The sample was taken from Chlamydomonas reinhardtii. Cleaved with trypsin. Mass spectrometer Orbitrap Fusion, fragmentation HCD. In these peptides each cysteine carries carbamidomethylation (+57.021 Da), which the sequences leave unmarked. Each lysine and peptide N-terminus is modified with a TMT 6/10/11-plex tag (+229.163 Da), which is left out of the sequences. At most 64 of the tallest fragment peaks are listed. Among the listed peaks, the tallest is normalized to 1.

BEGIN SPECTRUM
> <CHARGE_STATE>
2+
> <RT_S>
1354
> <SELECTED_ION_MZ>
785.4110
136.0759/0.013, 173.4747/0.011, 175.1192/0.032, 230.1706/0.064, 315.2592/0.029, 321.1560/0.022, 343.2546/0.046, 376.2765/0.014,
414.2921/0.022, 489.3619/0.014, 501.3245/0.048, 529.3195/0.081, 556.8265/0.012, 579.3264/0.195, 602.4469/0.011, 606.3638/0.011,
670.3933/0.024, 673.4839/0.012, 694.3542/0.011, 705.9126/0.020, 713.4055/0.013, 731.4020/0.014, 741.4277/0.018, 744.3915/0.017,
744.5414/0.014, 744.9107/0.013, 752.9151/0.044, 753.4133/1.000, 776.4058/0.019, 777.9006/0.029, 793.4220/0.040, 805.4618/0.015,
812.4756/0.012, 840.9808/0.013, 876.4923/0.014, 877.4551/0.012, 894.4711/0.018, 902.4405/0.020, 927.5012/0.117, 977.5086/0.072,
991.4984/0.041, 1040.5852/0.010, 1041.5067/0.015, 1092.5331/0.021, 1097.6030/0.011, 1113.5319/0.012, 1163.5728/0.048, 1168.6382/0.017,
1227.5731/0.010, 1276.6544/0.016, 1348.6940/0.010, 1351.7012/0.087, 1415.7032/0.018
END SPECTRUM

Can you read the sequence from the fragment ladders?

The neutral mass is 1568.807 Da for the 2+ precursor at m/z 785.4110.

Reading the y ions from the C-terminus, with water plus a proton (19.018) as the start:
y1 175.1192: +156.1014 = R
y? 579.3264: +404.2072 = an unassigned stretch
y? 694.3542: +115.0278 = D
y? 793.4220: +99.0678 = V
y? 894.4711: +101.0491 = T
y? 1041.5067: +147.0356 = M(+15.99)
y? 1227.5731: +186.0664 = a gap that may be W, or A + D, or E + G (this step gives no order)
From the last y ion to the whole peptide (MH+): 342.24 = L/I with the terminal +229.16

The b-ion series, read from the N-terminus, with a start of 1.007 (one proton):
b1 343.2546: +342.2473 = L/I with the terminal +229.16
b2 414.2921: +71.0375 = A
b3 529.3195: +115.0274 = D
b? 991.4984: +462.1789 = an unassigned stretch

Sequence with mass gaps: LADM(ox)TVD<gap 404.2072>R. Any L could be I.

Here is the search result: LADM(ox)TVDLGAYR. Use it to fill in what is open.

404.2072 = LGAY (calculated 404.206)
The whole peptide comes to 1568.807 Da, against 1568.807 measured.

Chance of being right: 99%
Annotation:
136.0759	immonium Y
175.1192	y1
230.1706	intact tag
315.2592	a1
321.1560	y2-NH3
343.2546	b1
414.2921	b2
501.3245	a3
529.3195	b3
579.3264	y5
694.3542	y6
713.4055	b5-CH4SO
753.4133	parent-CH4SO++
776.4058	parent-H2O++
793.4220	y7
812.4756	b6-CH4SO
894.4711	y8
927.5012	b7-CH4SO
977.5086	y9-CH4SO
991.4984	b7
1040.5852	b8-CH4SO
1041.5067	y9
1092.5331	y10-CH4SO
1097.6030	b9-CH4SO
1163.5728	y11-CH4SO
1168.6382	b10-CH4SO
1227.5731	y11